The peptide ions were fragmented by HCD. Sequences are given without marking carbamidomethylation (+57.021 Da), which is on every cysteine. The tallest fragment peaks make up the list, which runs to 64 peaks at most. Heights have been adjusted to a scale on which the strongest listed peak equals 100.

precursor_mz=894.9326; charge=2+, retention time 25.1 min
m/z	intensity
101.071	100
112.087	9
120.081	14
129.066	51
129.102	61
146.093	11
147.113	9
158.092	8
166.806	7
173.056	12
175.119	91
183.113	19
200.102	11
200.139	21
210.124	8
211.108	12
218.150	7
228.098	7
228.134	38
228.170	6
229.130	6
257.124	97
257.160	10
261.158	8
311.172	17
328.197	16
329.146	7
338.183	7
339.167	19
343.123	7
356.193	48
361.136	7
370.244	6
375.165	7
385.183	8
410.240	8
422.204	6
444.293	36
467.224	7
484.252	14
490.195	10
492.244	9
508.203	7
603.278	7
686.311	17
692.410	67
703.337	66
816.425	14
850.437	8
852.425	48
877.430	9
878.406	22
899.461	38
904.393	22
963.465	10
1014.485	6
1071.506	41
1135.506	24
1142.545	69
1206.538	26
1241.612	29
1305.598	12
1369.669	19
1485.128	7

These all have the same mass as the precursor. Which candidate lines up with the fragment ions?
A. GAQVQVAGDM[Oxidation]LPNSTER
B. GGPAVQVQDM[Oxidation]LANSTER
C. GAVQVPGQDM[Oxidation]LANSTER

Answer: A
The b and y ion matches total 11 for A, 3 for B and 6 for C.

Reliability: almost certain, 99%
Fragment matches: 101.071 (a2), 112.087 (immonium R-NH3), 129.066 (b2), 158.092 (y1-NH3), 173.056 (int. GD), 175.119 (y1), 200.102 (int. AQ), 200.139 (int. QV-CO), 228.134 (int. QV), 229.130 (a3), 257.124 (b3), 328.197 (a4), 338.183 (b4-H2O), 339.167 (b4-NH3), 356.193 (b4), 467.224 (b5-NH3), 484.252 (b5), 492.244 (y4), 686.311 (y6-NH3), 703.337 (y6), 816.425 (y7), 899.461 (y8-CH4SO), 963.465 (y8), 1014.485 (y9-CH4SO), 1071.506 (y10-CH4SO), 1135.506 (y10), 1142.545 (y11-CH4SO), 1206.538 (y11), 1241.612 (y12-CH4SO), 1369.669 (y13-CH4SO)